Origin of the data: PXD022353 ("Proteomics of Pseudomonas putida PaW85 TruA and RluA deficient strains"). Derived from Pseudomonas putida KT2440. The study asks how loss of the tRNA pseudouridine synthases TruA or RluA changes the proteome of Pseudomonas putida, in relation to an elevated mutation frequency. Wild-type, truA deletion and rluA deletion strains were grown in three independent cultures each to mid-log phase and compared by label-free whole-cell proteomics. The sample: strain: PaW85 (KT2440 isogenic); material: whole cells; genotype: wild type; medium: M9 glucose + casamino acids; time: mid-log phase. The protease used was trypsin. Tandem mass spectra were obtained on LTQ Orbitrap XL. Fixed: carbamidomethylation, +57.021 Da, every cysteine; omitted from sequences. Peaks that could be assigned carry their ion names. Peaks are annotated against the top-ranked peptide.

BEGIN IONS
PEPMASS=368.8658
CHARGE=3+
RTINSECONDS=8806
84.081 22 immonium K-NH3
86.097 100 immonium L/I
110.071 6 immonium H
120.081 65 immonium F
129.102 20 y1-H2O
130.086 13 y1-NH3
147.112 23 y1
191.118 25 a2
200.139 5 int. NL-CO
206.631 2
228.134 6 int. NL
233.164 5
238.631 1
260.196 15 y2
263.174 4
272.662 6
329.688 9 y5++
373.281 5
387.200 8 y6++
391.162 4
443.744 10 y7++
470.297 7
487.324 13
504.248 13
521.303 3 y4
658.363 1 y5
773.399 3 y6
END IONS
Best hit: AFLDHFNLK
How sure: very high
Mods: none; Chemical formula: C53H77N13O13; Monoisotopic mass: 1103.5764 Da; Precursor error: -0.7 ppm; Intensity explained: 85%; Bonds covered: 6 of 8; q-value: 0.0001; Protein match: Segregation and condensation protein B (PP_4497, Q88EG7); Location: 156-164; Organism: Pseudomonas putida; Neutral mass: 1103.576 Da; Stretches of unproven order: A1-F2, F6-N7
Probably mixed in: M(ox)KDLLNLLK/3 at m/z 368.55, with y3 373.281, b3 391.162, y4 487.324, b4 504.248